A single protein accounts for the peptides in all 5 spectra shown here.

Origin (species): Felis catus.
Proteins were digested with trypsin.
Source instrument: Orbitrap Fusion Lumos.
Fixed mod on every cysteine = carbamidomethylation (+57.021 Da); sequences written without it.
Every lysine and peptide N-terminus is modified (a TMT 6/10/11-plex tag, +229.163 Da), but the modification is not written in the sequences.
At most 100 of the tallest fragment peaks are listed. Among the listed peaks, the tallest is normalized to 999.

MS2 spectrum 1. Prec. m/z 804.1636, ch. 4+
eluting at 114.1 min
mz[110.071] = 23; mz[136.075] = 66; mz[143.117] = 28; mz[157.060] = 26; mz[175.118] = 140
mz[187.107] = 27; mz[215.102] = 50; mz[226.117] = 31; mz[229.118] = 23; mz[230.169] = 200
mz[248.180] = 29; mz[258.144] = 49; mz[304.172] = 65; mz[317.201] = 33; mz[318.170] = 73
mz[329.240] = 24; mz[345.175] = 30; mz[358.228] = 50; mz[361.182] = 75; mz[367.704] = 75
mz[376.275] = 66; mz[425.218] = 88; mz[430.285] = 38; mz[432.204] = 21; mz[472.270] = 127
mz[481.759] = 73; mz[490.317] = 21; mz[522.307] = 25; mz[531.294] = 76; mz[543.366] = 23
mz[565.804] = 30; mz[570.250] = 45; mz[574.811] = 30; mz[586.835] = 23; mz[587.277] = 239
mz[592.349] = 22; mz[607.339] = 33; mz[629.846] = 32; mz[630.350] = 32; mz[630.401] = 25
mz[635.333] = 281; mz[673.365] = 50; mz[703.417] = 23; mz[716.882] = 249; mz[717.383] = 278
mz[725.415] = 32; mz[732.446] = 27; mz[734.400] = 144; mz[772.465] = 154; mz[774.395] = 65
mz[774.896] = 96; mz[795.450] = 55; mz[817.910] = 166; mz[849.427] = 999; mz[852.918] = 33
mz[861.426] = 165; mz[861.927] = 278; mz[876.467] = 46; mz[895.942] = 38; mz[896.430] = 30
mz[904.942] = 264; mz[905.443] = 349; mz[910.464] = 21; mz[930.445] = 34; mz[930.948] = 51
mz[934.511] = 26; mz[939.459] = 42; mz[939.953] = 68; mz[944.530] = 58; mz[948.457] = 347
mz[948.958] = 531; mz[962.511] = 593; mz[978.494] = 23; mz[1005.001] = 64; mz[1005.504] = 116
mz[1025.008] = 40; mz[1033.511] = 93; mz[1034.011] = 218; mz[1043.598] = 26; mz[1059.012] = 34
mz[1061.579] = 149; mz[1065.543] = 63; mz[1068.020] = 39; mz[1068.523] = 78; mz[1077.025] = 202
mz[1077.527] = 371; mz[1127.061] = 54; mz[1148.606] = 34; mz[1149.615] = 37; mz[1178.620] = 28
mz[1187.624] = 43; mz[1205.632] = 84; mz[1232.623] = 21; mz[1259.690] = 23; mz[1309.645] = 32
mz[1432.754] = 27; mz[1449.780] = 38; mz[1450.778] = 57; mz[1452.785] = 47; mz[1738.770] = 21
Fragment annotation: b5 at 849.427, b6 at 962.511, y16^2 isotope at 948.958, y19^2 isotope at 1077.527, y15^2 isotope at 905.443, y16^2 at 948.457, b3 at 635.333, y11^2 isotope at 717.383, y14^2 isotope at 861.927, y15^2 at 904.942, y11^2 at 716.882, y5 at 587.277, y18^2 isotope at 1034.011, y19^2 at 1077.025, tag ion at 230.169, y13^2 at 817.910, y14^2 at 861.426, b7 at 1061.579, b4 at 734.400, y1 at 175.118, b2 at 472.270, y17^2 isotope at 1005.504, y12^2 isotope at 774.896, y18^2 at 1033.511, b9 at 1205.632, y19-18^2 isotope at 1068.523, y3 at 361.182, y16-18^2 isotope at 939.953, immonium Y at 136.075, y12^2 at 774.395, y17^2 at 1005.001, y6 at 944.530, b1 at 358.228, int(VD) at 215.102, y10^2 at 673.365, int(SGL) at 258.144, y5-17 at 570.250, b9-18 at 1187.624, y16-18^2 at 939.459, y19-18^2 at 1068.020, y15-18^2 at 895.942, b8 isotope at 1149.615, b8 at 1148.606, y14-17^2 at 852.918, a3 at 607.339, y9^2 isotope at 630.350, y9^2 at 629.846, int(SGLS) at 345.175, y15-17^2 at 896.430, y11 at 1432.754, int(VS) at 187.107, y7 at 1043.598, a6 at 934.511, y7^2 at 522.307, int(DL) at 229.118
Call: QNYVDLVSGLSSSSDSSSQVKPEADR
Chance of being right: 0.99

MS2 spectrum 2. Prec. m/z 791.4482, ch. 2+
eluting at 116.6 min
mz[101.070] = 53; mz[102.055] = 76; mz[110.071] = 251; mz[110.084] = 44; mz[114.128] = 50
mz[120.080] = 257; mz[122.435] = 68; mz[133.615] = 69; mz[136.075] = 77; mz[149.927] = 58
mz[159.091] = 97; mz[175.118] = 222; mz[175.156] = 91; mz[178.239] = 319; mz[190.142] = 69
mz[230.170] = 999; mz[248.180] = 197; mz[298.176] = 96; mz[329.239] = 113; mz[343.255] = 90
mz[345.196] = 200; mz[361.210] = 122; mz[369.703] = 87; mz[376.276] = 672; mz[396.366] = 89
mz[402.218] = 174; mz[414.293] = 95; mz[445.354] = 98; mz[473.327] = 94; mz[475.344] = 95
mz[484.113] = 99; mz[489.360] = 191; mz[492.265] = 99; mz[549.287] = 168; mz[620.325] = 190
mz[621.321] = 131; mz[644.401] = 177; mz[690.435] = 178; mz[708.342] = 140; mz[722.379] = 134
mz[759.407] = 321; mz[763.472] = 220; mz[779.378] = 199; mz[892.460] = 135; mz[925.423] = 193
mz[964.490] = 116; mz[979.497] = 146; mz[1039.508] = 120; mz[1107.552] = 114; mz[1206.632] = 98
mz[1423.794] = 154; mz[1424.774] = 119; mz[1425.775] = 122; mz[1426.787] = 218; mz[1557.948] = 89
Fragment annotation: tag ion at 230.170, y1 at 376.276, immonium F at 120.080, b1 at 345.196, b5 at 779.378, y4 at 690.435, b7 at 979.497, b4 at 708.342, b6 at 892.460, b8 at 1107.552, b2 at 492.265, b9 at 1206.632, y2 at 475.344, immonium E at 102.055, immonium Q at 101.070
Call: DFESALSQVK
Chance of being right: 0.99

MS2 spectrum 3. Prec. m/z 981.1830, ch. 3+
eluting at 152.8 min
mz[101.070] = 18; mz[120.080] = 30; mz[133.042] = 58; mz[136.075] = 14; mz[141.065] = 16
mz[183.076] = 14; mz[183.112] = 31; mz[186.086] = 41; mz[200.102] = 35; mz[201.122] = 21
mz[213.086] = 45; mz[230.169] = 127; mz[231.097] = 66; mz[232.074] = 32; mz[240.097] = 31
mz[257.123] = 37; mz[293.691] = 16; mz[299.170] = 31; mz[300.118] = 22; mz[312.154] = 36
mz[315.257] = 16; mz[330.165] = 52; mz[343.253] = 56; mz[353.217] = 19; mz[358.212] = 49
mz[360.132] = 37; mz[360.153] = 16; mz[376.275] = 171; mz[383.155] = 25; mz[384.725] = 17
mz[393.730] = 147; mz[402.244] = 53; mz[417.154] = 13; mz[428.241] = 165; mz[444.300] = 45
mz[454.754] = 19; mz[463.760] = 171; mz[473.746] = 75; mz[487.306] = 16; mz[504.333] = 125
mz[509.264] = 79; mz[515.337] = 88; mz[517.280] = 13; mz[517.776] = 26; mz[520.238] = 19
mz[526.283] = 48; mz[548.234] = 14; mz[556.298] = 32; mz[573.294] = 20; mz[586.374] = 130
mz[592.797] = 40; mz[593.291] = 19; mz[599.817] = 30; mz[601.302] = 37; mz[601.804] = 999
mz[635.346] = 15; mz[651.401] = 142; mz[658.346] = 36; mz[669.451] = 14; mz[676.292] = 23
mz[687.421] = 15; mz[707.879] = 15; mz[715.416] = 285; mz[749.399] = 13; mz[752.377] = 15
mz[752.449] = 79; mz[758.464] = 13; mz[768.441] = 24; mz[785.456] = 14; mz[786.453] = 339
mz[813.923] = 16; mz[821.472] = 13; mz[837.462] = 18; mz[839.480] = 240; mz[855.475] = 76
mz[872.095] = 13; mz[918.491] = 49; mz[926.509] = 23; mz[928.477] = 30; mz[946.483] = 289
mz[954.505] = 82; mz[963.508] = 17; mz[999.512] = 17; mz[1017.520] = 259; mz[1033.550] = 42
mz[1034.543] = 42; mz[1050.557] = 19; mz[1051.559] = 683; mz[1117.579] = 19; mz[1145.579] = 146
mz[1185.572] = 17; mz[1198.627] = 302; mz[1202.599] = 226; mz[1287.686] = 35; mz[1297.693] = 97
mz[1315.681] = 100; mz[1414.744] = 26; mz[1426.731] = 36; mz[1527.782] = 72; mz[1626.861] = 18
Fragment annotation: y7 at 1051.559, b6 at 786.453, y8 at 1198.627, b7 at 946.483, b5 at 715.416, b8 at 1017.520, y5 at 839.480, b10 at 1202.599, y1 at 376.275, b9 at 1145.579, y3 at 651.401, b4 at 586.374, tag ion at 230.169, y2 at 504.333, b11 at 1315.681, y9 at 1297.693, b3 at 515.337, y6 at 954.505, y4 at 752.449, y11 at 1527.782, int(TE) at 231.097, immonium C(cam) at 133.042, b1 at 343.253, int(VTE) at 330.165, a7 at 918.491, y7^2 at 526.283, b2 at 444.300, int(PD) at 213.086, y7-18 at 1033.550, int(QG) at 186.086, int(AQG) at 257.123, int(CAQ) at 360.132, int(VTE-18) at 312.154, y10 at 1426.731, int(AQ) at 200.102, a11 at 1287.686, int(AC) at 232.074, int(QGL) at 299.170, int(VT-18) at 183.112, b7-18 at 928.477, y8^2 at 599.817, immonium F at 120.080, b12 at 1414.744, b6-18 at 768.441, int(PDSTFQ) at 676.292, int(PDS) at 300.118, int(VT) at 201.122, a9 at 1117.579, y12 at 1626.861, immonium Q at 101.070, b10-17 at 1185.572, b8-18 at 999.512, y2-17 at 487.306, y12^2 at 813.923, int(FPD) at 360.153, a1 at 315.257, a5 at 687.421, int(PDSTF) at 548.234, y5-18 at 821.472, y7-18^2 at 517.280, int(CAQG) at 417.154
Call: ITAAEACAQGLVTEVFPDSTFQK
Chance of being right: 0.99

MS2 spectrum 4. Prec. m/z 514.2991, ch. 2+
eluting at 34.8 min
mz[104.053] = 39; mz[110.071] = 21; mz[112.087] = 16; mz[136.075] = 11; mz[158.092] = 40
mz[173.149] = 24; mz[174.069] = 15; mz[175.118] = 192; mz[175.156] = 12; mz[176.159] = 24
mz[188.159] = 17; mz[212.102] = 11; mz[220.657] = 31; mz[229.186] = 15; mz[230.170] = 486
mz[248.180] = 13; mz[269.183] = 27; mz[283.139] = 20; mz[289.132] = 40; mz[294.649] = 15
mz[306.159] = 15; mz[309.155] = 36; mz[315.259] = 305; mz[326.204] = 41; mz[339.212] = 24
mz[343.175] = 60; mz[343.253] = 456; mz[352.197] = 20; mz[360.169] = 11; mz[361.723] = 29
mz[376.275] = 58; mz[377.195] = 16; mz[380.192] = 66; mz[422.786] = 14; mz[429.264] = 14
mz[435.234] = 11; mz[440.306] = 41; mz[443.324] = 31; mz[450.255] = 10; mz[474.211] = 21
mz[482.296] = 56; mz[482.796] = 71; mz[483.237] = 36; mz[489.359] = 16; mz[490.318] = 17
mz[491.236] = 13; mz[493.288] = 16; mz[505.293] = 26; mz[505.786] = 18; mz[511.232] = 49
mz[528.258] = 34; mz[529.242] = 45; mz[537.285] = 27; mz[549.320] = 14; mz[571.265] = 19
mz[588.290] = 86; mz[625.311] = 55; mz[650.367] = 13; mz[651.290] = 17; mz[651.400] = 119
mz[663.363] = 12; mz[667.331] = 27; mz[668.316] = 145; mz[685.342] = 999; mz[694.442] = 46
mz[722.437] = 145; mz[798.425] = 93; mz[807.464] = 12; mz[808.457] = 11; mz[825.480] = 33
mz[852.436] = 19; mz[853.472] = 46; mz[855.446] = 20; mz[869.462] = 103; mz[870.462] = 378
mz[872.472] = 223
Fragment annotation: y6 at 685.342, tag ion at 230.170, b1 at 343.253, a1 at 315.259, y1 at 175.118, b5 at 722.437, y6-17 at 668.316, b4 at 651.400, y5 at 588.290, int(PPNA) at 380.192, y6^2 at 343.175, int(PPNAM) at 511.232, a5 at 694.442, b6 at 853.472, b2 at 440.306, y2-17 at 289.132, y1-17 at 158.092, immonium M at 104.053, int(PPN) at 309.155, a6 at 825.480, precursor-18^2 at 505.293, y4-17 at 474.211, int(PNA) at 283.139, y5-17 at 571.265, precursor-17^2 at 505.786, y3 at 377.195, immonium R-17 at 112.087, y5^2 at 294.649, y2 at 306.159, y4 at 491.236, int(PN) at 212.102, y3-17 at 360.169
Call: LPPNAMR
Chance of being right: 0.99

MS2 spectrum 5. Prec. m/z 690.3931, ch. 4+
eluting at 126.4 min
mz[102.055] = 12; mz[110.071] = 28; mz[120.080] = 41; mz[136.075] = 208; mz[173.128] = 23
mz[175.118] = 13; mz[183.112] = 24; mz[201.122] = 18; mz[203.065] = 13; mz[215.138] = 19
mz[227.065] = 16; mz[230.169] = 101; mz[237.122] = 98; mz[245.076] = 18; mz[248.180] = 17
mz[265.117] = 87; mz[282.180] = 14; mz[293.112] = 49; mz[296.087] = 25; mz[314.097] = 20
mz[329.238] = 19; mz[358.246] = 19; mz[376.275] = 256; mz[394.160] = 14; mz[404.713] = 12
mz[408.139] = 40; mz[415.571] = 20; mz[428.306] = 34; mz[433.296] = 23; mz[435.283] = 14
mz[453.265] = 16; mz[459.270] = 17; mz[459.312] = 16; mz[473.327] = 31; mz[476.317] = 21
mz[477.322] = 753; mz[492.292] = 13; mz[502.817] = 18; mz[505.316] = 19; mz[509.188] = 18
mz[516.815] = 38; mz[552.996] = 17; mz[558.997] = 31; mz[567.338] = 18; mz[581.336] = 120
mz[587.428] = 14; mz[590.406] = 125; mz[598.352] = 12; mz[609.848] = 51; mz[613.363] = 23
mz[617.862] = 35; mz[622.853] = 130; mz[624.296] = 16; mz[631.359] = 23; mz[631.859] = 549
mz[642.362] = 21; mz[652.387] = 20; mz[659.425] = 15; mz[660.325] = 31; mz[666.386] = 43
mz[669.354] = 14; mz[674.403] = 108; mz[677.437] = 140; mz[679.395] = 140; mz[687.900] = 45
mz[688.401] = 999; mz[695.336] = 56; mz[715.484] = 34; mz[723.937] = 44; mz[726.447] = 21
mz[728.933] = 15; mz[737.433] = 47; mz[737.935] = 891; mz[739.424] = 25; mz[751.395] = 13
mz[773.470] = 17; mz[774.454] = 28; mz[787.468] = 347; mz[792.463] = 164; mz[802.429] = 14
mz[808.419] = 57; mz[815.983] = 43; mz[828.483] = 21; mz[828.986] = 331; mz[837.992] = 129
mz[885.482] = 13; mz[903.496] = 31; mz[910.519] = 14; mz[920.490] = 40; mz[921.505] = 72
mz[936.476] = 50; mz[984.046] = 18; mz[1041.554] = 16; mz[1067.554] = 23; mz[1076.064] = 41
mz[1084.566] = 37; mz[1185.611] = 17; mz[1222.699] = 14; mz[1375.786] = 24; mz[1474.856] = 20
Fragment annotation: b8^2 at 688.401, b9^2 at 737.935, y2 at 477.322, b7^2 at 631.859, b10^2 at 787.468, b11-18^2 at 828.986, y1 at 376.275, immonium Y at 136.075, y5 at 792.463, b8-18^2 at 679.395, y4 at 677.437, b7-18^2 at 622.853, b11^2 at 837.992, y3 at 590.406, b6^2 at 581.336, tag ion at 230.169, int(TY-28) at 237.122, int(TY) at 265.117, y6 at 921.505, int(YE) at 293.112, b15-18^2 at 1076.064, int(YED) at 408.139, b5^2 at 516.815, y7 at 1084.566, b2 at 715.484, y6-18 at 903.496, y5-18 at 774.454, b8 at 1375.786, int(VT-18) at 183.112, int(VT-28) at 173.128, b9 at 1474.856, int(TL) at 215.138, b2^2 at 358.246, b13^2 at 984.046, int(VT) at 201.122, int(ED) at 245.076, int(TYED) at 509.188, y8 at 1185.611, int(ED-18) at 227.065, y2-18 at 459.312, b14^2 at 1041.554, b9-18^2 at 728.933, y4-18 at 659.425, b1 at 587.428, int(YET) at 394.160, b4^2 at 435.283, b12-18^2 at 910.519, int(DS) at 203.065, immonium E at 102.055
Call: KQPGYETLVVTYEDSITK
Chance of being right: 0.99

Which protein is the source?
Enoyl-CoA delta isomerase 2 (ECI2, A0ABI8A2R4).

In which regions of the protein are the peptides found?
DFESALSQVK (108-117), QNYVDLVSGLSSSSDSSSQVKPEADR (174-199), KQPGYETLVVTYEDSITK (200-217), ITAAEACAQGLVTEVFPDSTFQK (394-416), LPPNAMR (428-434).

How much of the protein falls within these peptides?
The covered part amounts to 84 of 482 residues (17%).